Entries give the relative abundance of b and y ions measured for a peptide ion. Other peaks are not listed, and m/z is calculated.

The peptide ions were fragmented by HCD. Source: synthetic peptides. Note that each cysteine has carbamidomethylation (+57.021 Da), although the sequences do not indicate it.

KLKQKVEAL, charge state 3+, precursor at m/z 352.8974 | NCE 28
132.102, 999 y1
203.139, 130 y2
242.186, 140 b2
313.721, 30 b5(2+)
363.255, 90 b6(2+)
408.253, 20 y7(2+)
427.777, 220 b7(2+)
463.295, 789 b8(2+)
464.795, 30 y8(2+)
498.340, 90 b4
559.345, 30 y5
626.435, 50 b5
687.404, 10 y6
725.503, 20 b6

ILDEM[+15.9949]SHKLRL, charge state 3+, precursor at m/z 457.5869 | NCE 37
132.102, 82 y1
227.175, 213 b2
288.203, 491 y2
333.724, 360 y5(2+)
377.240, 213 y6(2+)
401.287, 672 y3
450.758, 311 y7(2+)
515.279, 262 y8(2+)
529.382, 835 y4
572.793, 901 y9(2+)
620.329, 65 b10(2+)
629.335, 377 y10(2+)
666.441, 819 y5
753.473, 999 y6
900.508, 115 y7
1144.578, 98 y9

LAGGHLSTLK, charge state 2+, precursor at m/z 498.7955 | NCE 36
147.113, 859 y1
185.128, 500 b2
242.150, 80 b3
260.197, 270 y2
349.713, 430 y6(2+)
361.245, 150 y3
378.224, 270 y7(2+)
406.735, 759 y8(2+)
436.230, 579 b5
442.253, 969 y9(2+)
448.277, 679 y4
549.314, 220 b6
561.361, 609 y5
636.346, 50 b7
698.420, 240 y6
737.394, 270 b8
755.441, 200 y7
812.462, 999 y8
883.500, 699 y9

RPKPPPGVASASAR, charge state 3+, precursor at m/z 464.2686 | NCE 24
254.161, 666 b2
415.256, 999 b8(2+)
450.774, 666 b9(2+)
491.257, 666 y5
505.275, 333 y11(2+)
562.294, 999 y6

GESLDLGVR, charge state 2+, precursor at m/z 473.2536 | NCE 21
175.119, 70 y1
187.071, 799 b2
274.103, 270 b3
274.187, 40 y2
331.209, 350 y3
336.706, 20 y6(2+)
380.222, 240 y7(2+)
387.187, 60 b4
444.293, 270 y4
444.743, 20 y8(2+)
502.214, 60 b5
559.320, 779 y5
615.298, 50 b6
672.404, 250 y6
759.436, 999 y7
771.388, 10 b8

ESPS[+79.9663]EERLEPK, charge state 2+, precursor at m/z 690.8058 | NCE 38
147.113, 210 y1
217.082, 40 b2
244.166, 999 y2
373.208, 10 y3
386.222, 30 y6(2+)
450.743, 20 y7(2+)
486.292, 10 y4
582.768, 10 y9(2+)
626.284, 60 y10(2+)
642.393, 50 y5
771.436, 150 y6
900.479, 100 y7

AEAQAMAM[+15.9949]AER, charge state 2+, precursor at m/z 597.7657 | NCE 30
175.119, 120 y1
201.087, 809 b2
272.124, 240 b3
297.139, 20 y5(2+)
304.162, 60 y2
362.659, 30 y6(2+)
375.199, 120 y3
398.178, 10 y7(2+)
400.183, 120 b4
462.207, 60 y8(2+)
471.220, 120 b5
497.726, 60 y9(2+)
522.234, 170 y4
593.271, 519 y5
602.260, 30 b6
673.297, 10 b7
724.312, 639 y6
795.349, 999 y7
923.407, 230 y8
994.444, 250 y9

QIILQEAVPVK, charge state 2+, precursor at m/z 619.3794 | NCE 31
147.113, 140 y1
242.150, 609 b2
246.181, 30 y2
343.234, 999 y3
355.234, 320 b3
385.724, 40 y7(2+)
442.302, 180 y4
468.318, 60 b4
498.808, 30 y9(2+)
513.340, 90 y5
596.377, 30 b5
642.382, 210 y6
725.419, 20 b6
770.441, 460 y7
796.456, 50 b7
883.525, 629 y8
996.609, 280 y9

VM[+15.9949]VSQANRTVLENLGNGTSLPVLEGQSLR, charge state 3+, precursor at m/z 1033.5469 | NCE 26
175.119, 30 y1
247.111, 110 b2
346.180, 50 b3
375.235, 30 y3
433.212, 20 b4
499.785, 140 y9(2+)
502.253, 30 b9(2+)
551.787, 30 b10(2+)
556.327, 30 y10(2+)
560.315, 140 y5
608.329, 20 b11(2+)
632.307, 10 b6
672.851, 50 b12(2+)
689.358, 110 y6
729.872, 100 b13(2+)
764.410, 20 y15(2+)
786.414, 80 b14(2+)
802.442, 130 y7
814.925, 30 b15(2+)
871.946, 20 b16(2+)
900.457, 50 b17(2+)
950.981, 10 b18(2+)
994.497, 20 b19(2+)
998.563, 999 y9
1003.499, 40 b9
1102.567, 130 b10
1111.647, 110 y10
1149.099, 30 b22(2+)
1198.679, 190 y11
1215.651, 90 b11
1269.685, 20 y24(2+)
1270.163, 10 b24(2+)
1299.727, 60 y12
1344.694, 80 b12
1356.748, 90 y13
1377.231, 20 y26(2+)
1426.765, 40 y27(2+)
1458.737, 40 b13
1470.791, 40 y14
1527.812, 110 y15
1571.821, 50 b14
1628.842, 20 b15
1640.897, 10 y16

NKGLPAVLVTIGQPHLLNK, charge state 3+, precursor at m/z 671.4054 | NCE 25
243.145, 120 b2
261.156, 160 y2
340.708, 120 b7(2+)
361.221, 200 y6(2+)
397.250, 280 b8(2+)
413.251, 400 b4
446.784, 280 b9(2+)
453.761, 80 y8(2+)
487.324, 80 y4
497.308, 320 b10(2+)
510.303, 160 b5
560.827, 240 y10(2+)
581.341, 120 b6
582.361, 40 b12(2+)
610.362, 160 y11(2+)
646.390, 40 b13(2+)
666.904, 40 y12(2+)
680.409, 480 b7
721.436, 639 y6
763.446, 80 b15(2+)
793.493, 400 b8
800.483, 879 y15(2+)
819.988, 120 b16(2+)
849.494, 120 y7
857.025, 40 y16(2+)
876.530, 200 b17(2+)
885.535, 599 y17(2+)
892.561, 160 b9
906.516, 999 y8
933.552, 80 b18(2+)
993.609, 160 b10
1019.600, 280 y9
1120.647, 519 y10
1219.716, 200 y11
1332.800, 40 y12